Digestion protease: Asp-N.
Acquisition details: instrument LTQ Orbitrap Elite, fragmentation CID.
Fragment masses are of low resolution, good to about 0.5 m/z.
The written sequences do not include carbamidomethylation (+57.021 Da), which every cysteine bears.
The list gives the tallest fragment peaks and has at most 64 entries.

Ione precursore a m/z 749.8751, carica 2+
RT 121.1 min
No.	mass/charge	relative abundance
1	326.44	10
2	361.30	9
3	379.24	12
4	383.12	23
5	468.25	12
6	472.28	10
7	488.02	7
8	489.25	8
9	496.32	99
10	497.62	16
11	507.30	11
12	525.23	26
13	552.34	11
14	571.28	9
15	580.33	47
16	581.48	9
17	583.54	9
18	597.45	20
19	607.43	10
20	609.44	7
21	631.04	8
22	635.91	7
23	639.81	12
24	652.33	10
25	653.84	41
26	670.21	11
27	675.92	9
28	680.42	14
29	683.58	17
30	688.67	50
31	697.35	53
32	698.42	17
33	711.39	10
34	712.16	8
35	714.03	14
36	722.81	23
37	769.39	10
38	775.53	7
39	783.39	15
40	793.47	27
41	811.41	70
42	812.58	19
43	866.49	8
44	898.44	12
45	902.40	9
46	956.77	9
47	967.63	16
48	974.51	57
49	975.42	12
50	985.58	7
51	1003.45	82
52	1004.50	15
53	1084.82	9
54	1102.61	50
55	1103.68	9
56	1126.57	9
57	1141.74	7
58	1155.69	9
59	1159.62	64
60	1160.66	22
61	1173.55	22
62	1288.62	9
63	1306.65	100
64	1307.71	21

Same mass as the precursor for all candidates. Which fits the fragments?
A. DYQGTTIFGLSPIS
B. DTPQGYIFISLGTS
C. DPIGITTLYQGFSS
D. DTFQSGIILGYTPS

Answer: C

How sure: confident, 99%
What each peak is: b12 1306.65 | b5 496.32 | y9 1003.45 | b8 811.41 | b11 1159.62 | b9 974.51 | b10 1102.61 | b8-H2O 793.47 | y5 525.23 | b4 383.12 | y11 1173.55 | b11 M+1 1160.66 | b12 M+1 1307.71 | b6 597.45 | b8 M+1 812.58 | y7-H2O 783.39 | y9 M+1 1004.50 | b7-H2O 680.42 | b9 M+1 975.42 | a5 468.25 | b10 M+1 1103.68 | b12-H2O 1288.62 | y8 902.40 | y9-H2O 985.58 | b11-H2O 1141.74